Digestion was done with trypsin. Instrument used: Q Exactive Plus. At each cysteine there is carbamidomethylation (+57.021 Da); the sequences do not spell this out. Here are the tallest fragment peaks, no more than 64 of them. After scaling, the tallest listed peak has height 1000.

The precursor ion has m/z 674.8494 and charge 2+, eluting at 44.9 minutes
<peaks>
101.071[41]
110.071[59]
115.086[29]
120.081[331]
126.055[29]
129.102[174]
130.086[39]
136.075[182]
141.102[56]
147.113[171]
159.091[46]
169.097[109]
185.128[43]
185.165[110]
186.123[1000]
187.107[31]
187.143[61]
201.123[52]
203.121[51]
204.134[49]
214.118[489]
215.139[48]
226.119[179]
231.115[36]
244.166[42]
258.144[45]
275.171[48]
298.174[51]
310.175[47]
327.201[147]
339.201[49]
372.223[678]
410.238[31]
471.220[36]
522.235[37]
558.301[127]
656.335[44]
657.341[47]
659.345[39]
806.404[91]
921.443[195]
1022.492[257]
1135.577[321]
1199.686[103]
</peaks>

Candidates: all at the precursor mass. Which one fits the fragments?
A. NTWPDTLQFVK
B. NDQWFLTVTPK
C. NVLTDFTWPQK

NVLTDFTWPQK, option C.

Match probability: 99%
Matched peaks:
147.11: y1
275.17: y2
372.22: y3
558.30: y4
659.35: y5
921.44: y7
1022.49: y8
1135.58: y9
214.12: b2
327.20: b3
129.10: y1-H2O
130.09: y1-NH3
258.14: y2-NH3
310.18: b3-NH3
410.24: b4-H2O
186.12: a2
187.14: int(LT-CO)
215.14: int(LT)
226.12: int(PQ)
101.07: imm(Q)
120.08: imm(F)
159.09: imm(W)